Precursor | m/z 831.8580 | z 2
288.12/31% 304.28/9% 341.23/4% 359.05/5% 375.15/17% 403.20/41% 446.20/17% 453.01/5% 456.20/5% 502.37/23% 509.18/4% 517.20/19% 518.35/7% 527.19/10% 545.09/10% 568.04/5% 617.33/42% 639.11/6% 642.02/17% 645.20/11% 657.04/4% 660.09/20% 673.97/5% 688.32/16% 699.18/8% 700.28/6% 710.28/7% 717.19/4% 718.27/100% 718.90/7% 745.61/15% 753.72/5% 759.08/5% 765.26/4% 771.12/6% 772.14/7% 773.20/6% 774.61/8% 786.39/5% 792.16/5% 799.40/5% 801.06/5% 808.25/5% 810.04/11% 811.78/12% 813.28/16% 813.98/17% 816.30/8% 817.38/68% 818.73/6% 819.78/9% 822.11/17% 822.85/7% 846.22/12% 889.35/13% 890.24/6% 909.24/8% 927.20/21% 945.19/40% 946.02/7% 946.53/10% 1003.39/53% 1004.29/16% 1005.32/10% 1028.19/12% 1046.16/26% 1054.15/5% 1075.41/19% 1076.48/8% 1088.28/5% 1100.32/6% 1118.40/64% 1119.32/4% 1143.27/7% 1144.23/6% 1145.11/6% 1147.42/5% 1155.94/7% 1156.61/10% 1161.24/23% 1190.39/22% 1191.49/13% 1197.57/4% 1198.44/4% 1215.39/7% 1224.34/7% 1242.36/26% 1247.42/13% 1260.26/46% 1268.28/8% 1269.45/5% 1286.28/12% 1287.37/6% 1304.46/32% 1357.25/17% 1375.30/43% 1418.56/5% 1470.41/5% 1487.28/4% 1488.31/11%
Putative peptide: GDDAGEDGEVTDVDLR (99%)
Calculated monoisotopic mass: 1661.7017 Da
Precursor mass error: -0.1 ppm
Intensity explained: 66%
Bond coverage: 13 of 15
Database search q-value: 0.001
Protein: Large ribosomal subunit protein uL24 (rpl24, Q9HPC3)
Identified fragments: y6 718.27, y7 817.38, y10 1118.40, y9 1003.39, b13 1260.26, b14 or y13 1375.30, y5 617.33, y3 403.20, b10 945.19, y12 1304.46, y2 288.12, b13-H2O 1242.36, b11 1046.16, y4 or y9++ 502.37, b12 1161.24, b10-H2O 927.20, b7 660.09, a6 517.20, b14-H2O 1357.25, b7-H2O 642.02, y9 13C 1004.29, y13++ 688.32, y11 1247.42, b9 846.22, b11-H2O 1028.19, b15 1488.31, y8 946.53, b6 545.09, b6-H2O 527.19, b8-H2O 699.18, b10 13C 946.02, b12-H2O 1143.27, precursor-H2O++ 822.85, y10-H2O 1100.32, b12-H2O 13C 1144.23, y7-H2O 799.40, b4 359.05, b15-H2O 1470.41, b8 717.19, y10 13C 1119.32

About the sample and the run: Organisms in this study: Halobacterium salinarum and Homo sapiens. Experimental condition: strain: NRC-1; material: gas vesicle-depleted cell lysate; medium: complex Halobacterium medium with trace metals (CM+). Cleavage enzyme: trypsin. Instrument: LTQ Orbitrap (fragmentation by CID). Fragment masses are of low resolution, good to about 0.5 m/z.